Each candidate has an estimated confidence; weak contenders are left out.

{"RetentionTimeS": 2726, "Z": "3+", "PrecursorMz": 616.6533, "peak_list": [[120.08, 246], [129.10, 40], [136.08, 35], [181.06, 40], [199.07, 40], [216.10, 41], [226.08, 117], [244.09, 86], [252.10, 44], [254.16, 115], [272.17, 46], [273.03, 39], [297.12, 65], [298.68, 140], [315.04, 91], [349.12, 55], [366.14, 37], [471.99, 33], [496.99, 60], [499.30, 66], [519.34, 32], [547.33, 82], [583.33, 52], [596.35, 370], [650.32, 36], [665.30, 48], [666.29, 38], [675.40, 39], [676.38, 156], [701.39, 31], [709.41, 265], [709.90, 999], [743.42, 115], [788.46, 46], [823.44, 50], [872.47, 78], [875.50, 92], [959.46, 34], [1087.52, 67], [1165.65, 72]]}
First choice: ENADPRPPVQ[Deamidated]FPNLPR
Probability correct: 99%
Molecular formula: C82H126N24O25
Mass error: +3.0 ppm
Share of listed intensity explained: 72%
Backbone bonds with an ion: 8 of 15
Observed mass: 1846.938 Da
Peak annotations: 120.08 imm. F, 216.10 a2, 226.08 b2-H2O, 244.09 b2, 254.16 y2-H2O, 272.17 y2, 297.12 b3-H2O, 298.68 y5^2+, 499.30 y4, 583.33 y10^2+, 596.35 y5, 665.30 b6-H2O, 666.29 b6-NH3, 676.38 int. PRPPVQ[Deamidated], 701.39 y12-NH3^2+, 709.90 y12^2+, 743.42 y6, 872.47 y7, 959.46 b9-NH3, 1087.52 b10-H2O, 1165.65 y10

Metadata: Sampled organism(s): Homo sapiens. Protein cleavage by trypsin. Note that fragmentation was by HCD.